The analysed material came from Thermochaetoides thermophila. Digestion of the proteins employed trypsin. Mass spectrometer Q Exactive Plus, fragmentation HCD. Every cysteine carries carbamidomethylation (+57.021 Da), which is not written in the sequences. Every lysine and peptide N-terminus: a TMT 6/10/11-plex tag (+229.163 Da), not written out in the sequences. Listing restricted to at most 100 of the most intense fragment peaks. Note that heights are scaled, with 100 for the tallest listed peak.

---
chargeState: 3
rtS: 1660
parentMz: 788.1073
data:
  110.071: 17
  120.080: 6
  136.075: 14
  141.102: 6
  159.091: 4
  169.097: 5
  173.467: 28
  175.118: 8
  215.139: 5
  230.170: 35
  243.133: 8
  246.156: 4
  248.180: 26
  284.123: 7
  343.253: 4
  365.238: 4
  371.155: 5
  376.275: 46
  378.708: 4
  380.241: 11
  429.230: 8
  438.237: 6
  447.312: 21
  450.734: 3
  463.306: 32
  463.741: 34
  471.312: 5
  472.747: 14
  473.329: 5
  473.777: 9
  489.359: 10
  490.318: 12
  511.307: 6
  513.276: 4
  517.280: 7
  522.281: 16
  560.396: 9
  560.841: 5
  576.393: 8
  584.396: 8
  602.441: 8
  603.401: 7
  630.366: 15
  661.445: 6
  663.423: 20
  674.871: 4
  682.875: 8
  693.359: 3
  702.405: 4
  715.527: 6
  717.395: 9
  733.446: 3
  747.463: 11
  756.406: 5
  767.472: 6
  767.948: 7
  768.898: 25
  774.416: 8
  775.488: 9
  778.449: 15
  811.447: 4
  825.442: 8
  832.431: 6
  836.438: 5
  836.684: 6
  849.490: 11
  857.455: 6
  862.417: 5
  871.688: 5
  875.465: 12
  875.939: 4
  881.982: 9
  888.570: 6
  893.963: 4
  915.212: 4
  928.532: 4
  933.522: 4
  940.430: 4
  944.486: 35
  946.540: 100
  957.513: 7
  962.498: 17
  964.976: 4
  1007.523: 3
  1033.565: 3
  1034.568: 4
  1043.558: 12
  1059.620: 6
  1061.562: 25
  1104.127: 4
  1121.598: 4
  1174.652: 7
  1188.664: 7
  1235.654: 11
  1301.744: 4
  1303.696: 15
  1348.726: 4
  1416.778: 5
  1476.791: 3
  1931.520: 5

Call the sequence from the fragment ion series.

Precursor (3+) at m/z 788.1073: neutral mass 2361.300 Da.

Here is the y series, read from the C-terminus and starting from water plus a proton (19.018):
y1 376.275: +357.257 = K(+229.16)
y2 463.306: +87.031 = S
y3 576.393: +113.087 = L/I
y4 663.423: +87.030 = S
y5 778.449: +115.026 = D
y6 849.490: +71.041 = A
y7 946.540: +97.050 = P
y8 1059.620: +113.080 = L/I
y9 1188.664: +129.044 = E
y10 1301.744: +113.080 = L/I
Last y -> MH+ (whole peptide): 1060.56 = a gap of unknown composition

Take a proton (1.007) as the start and read the b series from the N-terminus:
b ion 517.280: +516.273 = a gap that fits T + W, after taking off the terminal +229.16 (order open)
b ion 630.366: +113.086 = L/I
b ion 717.395: +87.029 = S
b ion 774.416: +57.021 = G
b ion 875.465: +101.049 = T
b ion 962.498: +87.033 = S
b ion 1061.562: +99.064 = V
b ion 1174.652: +113.090 = L/I
b ion 1303.696: +129.044 = E
b ion 1416.778: +113.082 = L/I

Result: <gap 516.273>LSGTSVLELPADSLSK, incomplete where a mass is shown. Mass does not tell L from I, so L stands for either.

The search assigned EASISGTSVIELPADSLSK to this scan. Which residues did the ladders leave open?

516.273 Da is (tmt)-EAS, whose residues add up to 516.275.
Whole peptide: calculated 2361.304 Da, measured 2361.300.

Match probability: 99%
Peak labels:
  141.102 int. PA-CO
  169.097 int. PA
  215.139 int. IE-CO
  230.170 whole tag
  243.133 int. IE
  284.123 int. PAD
  371.155 int. PADS
  376.275 y1+
  429.230 int. SVIE
  463.306 y2+
  473.777 y7++
  517.280 b3+
  576.393 y3+
  630.366 b4+
  663.423 y4+
  717.395 b5+
  756.406 b6-H2O+
  774.416 b6+
  778.449 y5+
  849.490 y6+
  857.455 b7-H2O+
  875.465 b7+
  928.532 y7-H2O+
  944.486 b8-H2O+
  946.540 y7+
  962.498 b8+
  1033.565 a9+
  1034.568 a9+ iso1
  1043.558 b9-H2O+
  1059.620 y8+
  1061.562 b9+
  1174.652 b10+
  1188.664 y9+
  1301.744 y10+
  1303.696 b11+
  1416.778 b12+